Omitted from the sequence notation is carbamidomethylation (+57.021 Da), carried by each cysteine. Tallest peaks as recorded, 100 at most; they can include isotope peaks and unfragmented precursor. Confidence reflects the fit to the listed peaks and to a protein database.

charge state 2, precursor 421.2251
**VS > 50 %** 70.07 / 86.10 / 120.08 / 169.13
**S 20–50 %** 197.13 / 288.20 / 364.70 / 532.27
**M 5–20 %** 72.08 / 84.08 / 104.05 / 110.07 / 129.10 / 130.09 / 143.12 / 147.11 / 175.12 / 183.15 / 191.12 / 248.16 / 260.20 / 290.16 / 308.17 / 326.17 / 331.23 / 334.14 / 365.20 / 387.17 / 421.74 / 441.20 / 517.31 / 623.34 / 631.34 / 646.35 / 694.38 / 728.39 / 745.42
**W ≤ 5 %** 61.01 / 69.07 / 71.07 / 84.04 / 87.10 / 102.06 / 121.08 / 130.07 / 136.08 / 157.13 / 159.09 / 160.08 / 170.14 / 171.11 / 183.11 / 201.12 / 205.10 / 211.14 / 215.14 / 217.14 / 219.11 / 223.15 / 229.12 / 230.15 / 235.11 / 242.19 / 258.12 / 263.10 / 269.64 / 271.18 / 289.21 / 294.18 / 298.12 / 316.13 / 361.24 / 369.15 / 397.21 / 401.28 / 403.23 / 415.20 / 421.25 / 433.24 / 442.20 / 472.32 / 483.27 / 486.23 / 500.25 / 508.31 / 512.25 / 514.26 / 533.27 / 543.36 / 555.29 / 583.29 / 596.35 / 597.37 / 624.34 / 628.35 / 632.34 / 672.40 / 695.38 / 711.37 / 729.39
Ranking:
* FADFITK | confident, 99%
PTMs: none; Molecular formula: C41H60N8O11; Calculated mass: 840.4382 Da; Mass error: -3.0 ppm; Explained intensity: 31%; Backbone bonds with an ion: 6 of 6; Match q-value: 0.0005; Protein match: Spermatogenesis-associated protein 20-like TRX domain-containing protein (PBR_1250, D8DTJ9); Protein positions: 68-74
Explained peaks: 84.08 K-NH3 immonium, 86.10 L/I immonium, 87.10 L/I immonium M+1, 120.08 F immonium, 121.08 F immonium M+1, 129.10 y1-H2O, 130.09 y1-NH3, 147.11 y1, 191.12 a2, 219.11 b2, 230.15 y2-H2O, 248.16 y2, 316.13 b3-H2O, 334.14 b3, 361.24 y3, 508.31 y4, 623.34 y5, 624.34 y5 M+1, 694.38 y6, 695.38 y6 M+1
Probably co-isolated: GLEAALIR, 2+, precursor 421.76. Ions: 171.11 b2, 175.12 y1, 288.20 y2, 401.28 y3, 472.32 y4, 543.36 y5, 672.40 y6

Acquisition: The origin of the sample is Segatella baroniae B14. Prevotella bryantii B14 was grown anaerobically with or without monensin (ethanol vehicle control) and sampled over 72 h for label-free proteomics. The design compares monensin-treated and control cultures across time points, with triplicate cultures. The sample: strain: B14; material: cells; medium: M2-B. Proteolysis: trypsin. Acquisition: HCD on Q Exactive HF.